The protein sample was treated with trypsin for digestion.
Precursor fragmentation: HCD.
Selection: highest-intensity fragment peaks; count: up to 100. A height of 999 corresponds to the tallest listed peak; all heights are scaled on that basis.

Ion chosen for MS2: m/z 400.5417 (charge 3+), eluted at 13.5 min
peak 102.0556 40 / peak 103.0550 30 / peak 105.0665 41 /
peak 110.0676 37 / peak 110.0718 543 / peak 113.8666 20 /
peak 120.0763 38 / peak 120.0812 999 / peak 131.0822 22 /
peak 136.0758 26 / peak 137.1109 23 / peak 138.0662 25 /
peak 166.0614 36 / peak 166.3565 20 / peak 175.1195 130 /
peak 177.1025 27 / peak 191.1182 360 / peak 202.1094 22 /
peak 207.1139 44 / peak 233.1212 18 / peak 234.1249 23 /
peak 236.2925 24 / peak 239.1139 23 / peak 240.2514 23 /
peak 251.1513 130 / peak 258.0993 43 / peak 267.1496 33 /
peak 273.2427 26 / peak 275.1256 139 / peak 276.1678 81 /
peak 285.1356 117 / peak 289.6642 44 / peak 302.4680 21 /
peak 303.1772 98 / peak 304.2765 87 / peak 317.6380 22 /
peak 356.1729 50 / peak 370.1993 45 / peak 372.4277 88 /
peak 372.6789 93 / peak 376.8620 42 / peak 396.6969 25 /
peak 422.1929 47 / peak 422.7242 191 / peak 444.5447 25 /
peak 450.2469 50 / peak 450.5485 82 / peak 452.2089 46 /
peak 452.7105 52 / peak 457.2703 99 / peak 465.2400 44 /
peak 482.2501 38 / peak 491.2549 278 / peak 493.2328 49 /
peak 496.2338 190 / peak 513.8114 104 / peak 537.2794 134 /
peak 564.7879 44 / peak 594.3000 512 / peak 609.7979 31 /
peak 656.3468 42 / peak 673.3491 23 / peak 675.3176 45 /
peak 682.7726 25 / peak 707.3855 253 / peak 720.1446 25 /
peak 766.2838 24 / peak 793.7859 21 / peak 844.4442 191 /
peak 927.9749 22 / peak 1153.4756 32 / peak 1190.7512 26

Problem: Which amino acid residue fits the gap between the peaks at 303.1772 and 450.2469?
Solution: That is a gap of 147.0697, so it matches phenylalanine (F) (residue mass 147.0684).

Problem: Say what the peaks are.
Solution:
* 175.1195 = y1
* 303.1772 = y2
* 450.2469 = y3
* 537.2794 = y4
* 594.3000 = y5
* 707.3855 = y6
* 844.4442 = y7
* 422.7242 = y7++
* 491.2549 = y8++
* 564.7879 = y9++
* 376.8620 = y9+++
* 356.1729 = b3
* 493.2328 = b4
* 482.2501 = y8-H2O++
* 191.1182 = a2
* 465.2400 = a4
* 251.1513 = int(HL)
* 275.1256 = int(HH)
* 285.1356 = int(FH)
* 422.1929 = int(FHH)
* 110.0718 = imm(H)
* 120.0812 = imm(F)

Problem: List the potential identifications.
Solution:
#1 AFHHLGSFQR - 99%